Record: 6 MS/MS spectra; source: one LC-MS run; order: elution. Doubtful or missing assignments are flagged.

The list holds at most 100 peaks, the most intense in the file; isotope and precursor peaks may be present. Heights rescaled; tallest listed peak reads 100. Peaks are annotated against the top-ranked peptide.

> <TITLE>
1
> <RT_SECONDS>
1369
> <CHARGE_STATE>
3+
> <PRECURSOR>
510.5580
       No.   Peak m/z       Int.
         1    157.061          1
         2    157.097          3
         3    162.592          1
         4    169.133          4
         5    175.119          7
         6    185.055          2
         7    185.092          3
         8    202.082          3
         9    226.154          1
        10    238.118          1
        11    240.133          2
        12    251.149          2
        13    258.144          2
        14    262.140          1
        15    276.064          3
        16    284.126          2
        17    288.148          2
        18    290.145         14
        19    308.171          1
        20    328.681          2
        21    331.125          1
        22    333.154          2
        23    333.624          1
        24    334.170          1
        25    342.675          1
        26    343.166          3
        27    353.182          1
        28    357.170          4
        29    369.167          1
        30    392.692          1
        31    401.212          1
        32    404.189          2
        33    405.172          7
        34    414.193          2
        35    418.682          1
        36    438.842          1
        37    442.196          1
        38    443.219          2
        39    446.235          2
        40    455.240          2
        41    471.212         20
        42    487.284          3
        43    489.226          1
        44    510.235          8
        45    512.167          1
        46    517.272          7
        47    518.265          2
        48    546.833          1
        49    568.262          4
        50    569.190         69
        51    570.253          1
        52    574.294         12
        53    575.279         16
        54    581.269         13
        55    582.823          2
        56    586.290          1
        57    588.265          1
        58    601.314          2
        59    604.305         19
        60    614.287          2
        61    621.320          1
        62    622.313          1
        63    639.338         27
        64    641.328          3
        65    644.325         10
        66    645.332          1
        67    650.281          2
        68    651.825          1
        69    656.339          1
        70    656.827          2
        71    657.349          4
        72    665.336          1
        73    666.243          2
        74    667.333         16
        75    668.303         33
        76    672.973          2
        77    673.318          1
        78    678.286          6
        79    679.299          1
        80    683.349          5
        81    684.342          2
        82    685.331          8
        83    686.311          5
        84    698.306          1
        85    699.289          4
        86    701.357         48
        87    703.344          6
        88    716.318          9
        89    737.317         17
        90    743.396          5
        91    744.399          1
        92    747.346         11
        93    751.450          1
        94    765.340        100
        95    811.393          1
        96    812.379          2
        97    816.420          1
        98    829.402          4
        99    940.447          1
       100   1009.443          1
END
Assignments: 175.119 [y1 +R]; 581.269 [y5]; 668.303 [y6 +S]; 288.148 [b2 +RM]; 512.167 [b4 +S[Phospho]G]; 569.190 [b5 +G]; 666.243 [b6 +P]; 333.624 [b6++]; 446.235 [y4-CH4SO]; 604.305 [y6-CH4SO]; 701.357 [y7-CH4SO]; 747.346 [y7-H2O]; 357.170 [b3-H3PO4]; 414.193 [b4-H3PO4]; 471.212 [b5-H3PO4]; 568.262 [b6-H3PO4]; 667.333 [b7-H3PO4]; 334.170 [b7-H3PO4++]; 489.226 [precursor-CH4SO+++]
Proposed sequence: RMS[Phospho]GGPVPSASM[Oxidation]TR
Confidence: 99%
Likely also present: SNEKEQLQGLNDR [z=3] - 202.082 [b2]; 290.145 [y2]; 331.125 [b3]; 404.189 [y3]; 517.272 [y4]; 574.294 [y5]; 588.265 [b5]; 716.318 [b6]; 829.402 [b7]

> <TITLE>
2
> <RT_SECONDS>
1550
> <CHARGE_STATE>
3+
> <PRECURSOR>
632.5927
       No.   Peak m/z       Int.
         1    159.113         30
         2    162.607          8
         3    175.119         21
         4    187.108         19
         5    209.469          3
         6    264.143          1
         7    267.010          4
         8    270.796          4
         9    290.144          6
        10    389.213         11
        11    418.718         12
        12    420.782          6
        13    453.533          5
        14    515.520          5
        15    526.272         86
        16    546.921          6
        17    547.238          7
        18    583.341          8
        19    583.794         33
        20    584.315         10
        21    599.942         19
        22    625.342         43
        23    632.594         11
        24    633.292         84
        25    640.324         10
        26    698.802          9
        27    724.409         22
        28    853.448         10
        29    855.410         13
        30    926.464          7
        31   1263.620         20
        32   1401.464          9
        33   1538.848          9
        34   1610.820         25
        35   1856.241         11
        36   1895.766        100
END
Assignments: 175.119 [y1 +R]; 290.144 [y2 +D]; 389.213 [y3 +V]; 526.272 [y4 +H]; 625.342 [y5 +V]; 724.409 [y6 +V]; 853.448 [y7 +E]; 418.718 [y7-NH3++]; 698.802 [y12-H3PO4++]; 632.594 [precursor+++]; 1895.766 [precursor]
Proposed sequence: SAKDS[Phospho]DDDEEVVHVDR
Confidence: 90%
Other contenders: S[Phospho]AKDSDDDEEVVHVDR 10%
Too few site-determining ions to place the modification firmly.

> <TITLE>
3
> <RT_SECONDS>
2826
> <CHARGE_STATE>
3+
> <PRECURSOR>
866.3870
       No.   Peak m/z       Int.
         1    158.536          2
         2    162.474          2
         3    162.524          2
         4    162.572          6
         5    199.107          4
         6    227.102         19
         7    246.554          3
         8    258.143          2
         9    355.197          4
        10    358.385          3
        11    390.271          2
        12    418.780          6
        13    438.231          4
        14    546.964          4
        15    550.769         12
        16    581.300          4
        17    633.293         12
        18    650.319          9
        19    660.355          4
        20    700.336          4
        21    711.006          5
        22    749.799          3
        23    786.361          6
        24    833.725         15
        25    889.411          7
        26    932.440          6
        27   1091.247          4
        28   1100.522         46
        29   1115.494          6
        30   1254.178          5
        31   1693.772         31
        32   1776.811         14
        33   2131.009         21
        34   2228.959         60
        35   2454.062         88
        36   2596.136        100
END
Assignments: 633.293 [y5]; 932.440 [y8 +GEL]; 1100.522 [y10 +PA]; 550.769 [y10++]; 1693.772 [y15]; 2228.959 [y19]; 258.143 [y2-H2O]; 1776.811 [y16-H3PO4]; 2131.009 [y19-H3PO4]; 700.336 [b13-H3PO4++]; 833.725 [precursor-H3PO4+++]; 199.107 [int PE-CO]; 227.102 [int PE]; 355.197 [int PEK]
Proposed sequence: AAPEPEKT[Phospho]PETEHPAGELPEMEK
Confidence: 85%

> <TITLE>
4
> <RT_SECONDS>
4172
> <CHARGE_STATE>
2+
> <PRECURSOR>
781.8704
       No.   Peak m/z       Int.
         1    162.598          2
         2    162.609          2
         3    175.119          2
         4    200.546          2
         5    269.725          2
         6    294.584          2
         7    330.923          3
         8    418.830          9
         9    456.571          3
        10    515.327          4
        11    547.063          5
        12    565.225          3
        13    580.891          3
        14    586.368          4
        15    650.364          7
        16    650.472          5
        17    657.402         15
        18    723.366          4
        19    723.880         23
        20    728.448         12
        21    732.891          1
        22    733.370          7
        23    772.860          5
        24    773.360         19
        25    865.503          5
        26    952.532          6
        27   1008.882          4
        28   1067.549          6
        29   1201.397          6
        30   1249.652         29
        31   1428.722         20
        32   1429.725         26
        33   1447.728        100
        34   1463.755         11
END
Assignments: 175.119 [y1 +R]; 515.327 [y4 +LLN]; 586.368 [y5 +A]; 657.402 [y6 +A]; 728.448 [y7 +A]; 865.503 [y8 +H]; 952.532 [y9 +S]; 1067.549 [y10 +D]; 1249.652 [y12-H3PO4]; 732.891 [precursor-H3PO4++]; 772.860 [precursor-H2O++]; 773.360 [precursor-NH3++]
Proposed sequence: QSS[Phospho]LDSHAAALLNR
Confidence: 50%
Other contenders: QS[Phospho]SLDSHAAALLNR 50%
Too few site-determining ions to place the modification firmly.

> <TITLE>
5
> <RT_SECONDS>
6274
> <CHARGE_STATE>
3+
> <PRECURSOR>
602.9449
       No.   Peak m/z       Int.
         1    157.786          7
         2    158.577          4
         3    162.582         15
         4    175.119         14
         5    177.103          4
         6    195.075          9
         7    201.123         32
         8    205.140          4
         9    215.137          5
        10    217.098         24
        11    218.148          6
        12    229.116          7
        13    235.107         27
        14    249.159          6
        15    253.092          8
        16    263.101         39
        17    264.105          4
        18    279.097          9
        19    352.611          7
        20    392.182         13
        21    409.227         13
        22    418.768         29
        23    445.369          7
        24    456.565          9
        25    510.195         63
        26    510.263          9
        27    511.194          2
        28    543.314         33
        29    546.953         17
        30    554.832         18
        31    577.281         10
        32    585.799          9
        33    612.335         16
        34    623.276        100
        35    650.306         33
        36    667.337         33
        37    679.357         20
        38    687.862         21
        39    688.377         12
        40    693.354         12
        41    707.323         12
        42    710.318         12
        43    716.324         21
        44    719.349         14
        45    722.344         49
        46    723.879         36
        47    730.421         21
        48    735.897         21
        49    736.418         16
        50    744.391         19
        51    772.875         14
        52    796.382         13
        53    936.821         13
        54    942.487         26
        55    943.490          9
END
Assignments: 218.148 [y2 +AK]; 543.314 [y5 +PDL]; 710.318 [y6 +S[Phospho]]; 577.281 [y10++]; 716.324 [y12++ +YD]; 772.875 [y13++ +I]; 263.101 [b2 +FD]; 201.123 [y2-NH3]; 612.335 [y6-H3PO4]; 942.487 [y9-H3PO4]; 585.799 [y11-H3PO4++]; 667.337 [y12-H3PO4++]; 707.323 [y12-H2O++]; 723.879 [y13-H3PO4++]; 235.107 [a2]; 392.182 [int DIY]; 264.105 [b2 M+1]; 943.490 [y9-H3PO4 M+1]
Proposed sequence: FDIYDIDSKS[Phospho]PDLAK
Confidence: 95%

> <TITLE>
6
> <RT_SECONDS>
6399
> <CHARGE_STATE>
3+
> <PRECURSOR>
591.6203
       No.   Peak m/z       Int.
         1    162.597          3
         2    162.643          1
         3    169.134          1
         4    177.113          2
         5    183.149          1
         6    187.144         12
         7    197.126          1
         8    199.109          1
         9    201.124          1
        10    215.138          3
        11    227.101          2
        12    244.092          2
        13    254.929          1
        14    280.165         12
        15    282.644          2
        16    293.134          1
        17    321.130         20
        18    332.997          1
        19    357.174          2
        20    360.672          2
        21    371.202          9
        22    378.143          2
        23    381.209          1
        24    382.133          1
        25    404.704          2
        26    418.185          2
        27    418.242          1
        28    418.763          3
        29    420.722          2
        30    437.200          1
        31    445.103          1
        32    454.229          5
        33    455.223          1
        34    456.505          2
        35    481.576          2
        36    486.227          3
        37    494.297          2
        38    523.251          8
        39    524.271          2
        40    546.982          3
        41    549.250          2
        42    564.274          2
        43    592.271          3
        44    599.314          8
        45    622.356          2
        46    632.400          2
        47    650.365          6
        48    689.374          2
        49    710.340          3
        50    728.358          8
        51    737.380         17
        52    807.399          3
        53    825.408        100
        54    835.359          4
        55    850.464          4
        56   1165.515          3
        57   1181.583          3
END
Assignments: 371.202 [y3 +HSK]; 486.227 [y4 +D]; 599.314 [y5 +I]; 728.358 [y6 +E]; 825.408 [y7 +P]; 1181.583 [y10 +QDL]; 215.138 [b2 +TL]; 382.133 [b3 +S[Phospho]]; 835.359 [b7]; 710.340 [y6-H2O]; 807.399 [y7-H2O]; 197.126 [b2-H2O]; 381.209 [b4-H3PO4]; 494.297 [b5-H3PO4]; 622.356 [b6-H3PO4]; 737.380 [b7-H3PO4]; 850.464 [b8-H3PO4]; 187.144 [a2]; 199.109 [int PE-CO]; 227.101 [int PE]; 244.092 [int QD]; 357.174 [int LQD]; 378.143 [int LS[Phospho]P]; 454.229 [int PLQD]; 592.271 [int PEIDH]
Proposed sequence: TLS[Phospho]PLQDLPEIDHSK
Confidence: 90%
Other contenders: T[Phospho]LSPLQDLPEIDHSK 10%
Too few site-determining ions to place the modification firmly.

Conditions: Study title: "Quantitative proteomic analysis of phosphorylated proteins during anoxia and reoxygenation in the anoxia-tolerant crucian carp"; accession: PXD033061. Material from Carassius carassius was analysed. The sample: material: brain; extract: phosphopeptides (TiO2 enrichment). Digestion enzyme: trypsin. These spectra were measured on Q Exactive.